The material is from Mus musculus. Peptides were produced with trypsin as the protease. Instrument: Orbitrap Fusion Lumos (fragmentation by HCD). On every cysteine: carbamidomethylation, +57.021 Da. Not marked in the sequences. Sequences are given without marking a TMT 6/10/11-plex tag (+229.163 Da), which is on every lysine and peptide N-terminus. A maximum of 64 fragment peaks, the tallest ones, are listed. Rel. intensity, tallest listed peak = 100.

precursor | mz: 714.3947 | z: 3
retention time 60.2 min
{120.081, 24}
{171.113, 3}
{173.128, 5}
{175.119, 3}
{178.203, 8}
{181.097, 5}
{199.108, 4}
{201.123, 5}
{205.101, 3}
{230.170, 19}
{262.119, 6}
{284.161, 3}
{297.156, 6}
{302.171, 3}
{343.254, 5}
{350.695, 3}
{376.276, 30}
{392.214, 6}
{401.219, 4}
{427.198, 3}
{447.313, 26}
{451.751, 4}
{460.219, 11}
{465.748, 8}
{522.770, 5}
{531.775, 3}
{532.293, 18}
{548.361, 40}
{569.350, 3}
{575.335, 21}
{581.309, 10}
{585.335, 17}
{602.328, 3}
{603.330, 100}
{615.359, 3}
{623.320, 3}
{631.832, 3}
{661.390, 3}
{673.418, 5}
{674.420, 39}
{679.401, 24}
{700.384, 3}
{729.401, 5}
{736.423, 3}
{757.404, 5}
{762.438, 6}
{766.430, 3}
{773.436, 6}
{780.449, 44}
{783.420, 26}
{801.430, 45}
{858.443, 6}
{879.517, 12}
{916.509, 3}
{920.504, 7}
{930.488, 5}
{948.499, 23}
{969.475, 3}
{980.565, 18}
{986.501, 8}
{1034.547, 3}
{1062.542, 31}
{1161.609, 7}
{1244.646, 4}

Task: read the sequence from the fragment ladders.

The precursor appears at m/z 714.3947 with charge 3+; its neutral mass is 2140.162 Da.

y ions: C-terminus first, starting mass water plus a proton (19.018):
y1 376.276: +357.258 = K(+229.16)
y2 447.313: +71.037 = A
y3 548.361: +101.048 = T
y4 679.401: +131.040 = M
y5 780.449: +101.048 = T
y6 879.517: +99.068 = V
y7 980.565: +101.048 = T
Final y -> MH+: 1160.60 = an open gap

b series, N-terminal end first, starting from the mass of a proton (1.007):
b? 532.293: +531.286 = an open gap
b? 603.330: +71.037 = A
b? 700.384: +97.054 = P
b? 801.430: +101.046 = T
b? 948.499: +147.069 = F
b? 1062.542: +114.043 = N
b? 1161.609: +99.067 = V

Sequence with mass gaps: [531.286]APTFNVTVTMTAK.

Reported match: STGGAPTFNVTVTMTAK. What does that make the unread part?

Gap 531.286 -> [TMT6plex]-STGG (531.286)
The whole peptide comes to 2140.160 Da, against 2140.162 measured.

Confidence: 99%
Assigned peaks:
imm F: 120.081
int(PT-CO): 171.113
int(VT-CO): 173.128
int(PT-H2O): 181.097
int(PT): 199.108
int(VT): 201.123
cleaved tag: 230.170
int(FN): 262.119
int(TVT-H2O): 284.161
int(TVT): 302.171
y1: 376.276
y2: 447.313
int(PTFN): 460.219
b4: 532.293
y3: 548.361
a5: 575.335
b5: 603.330
y4-H2O: 661.390
y4: 679.401
b6: 700.384
y5-H2O: 762.438
a7: 773.436
y5: 780.449
b7-H2O: 783.420
b7: 801.430
y6: 879.517
a8: 920.504
b8-H2O: 930.488
b8: 948.499
y7: 980.565
a9: 1034.547
b9: 1062.542
b10: 1161.609
b11-H2O: 1244.646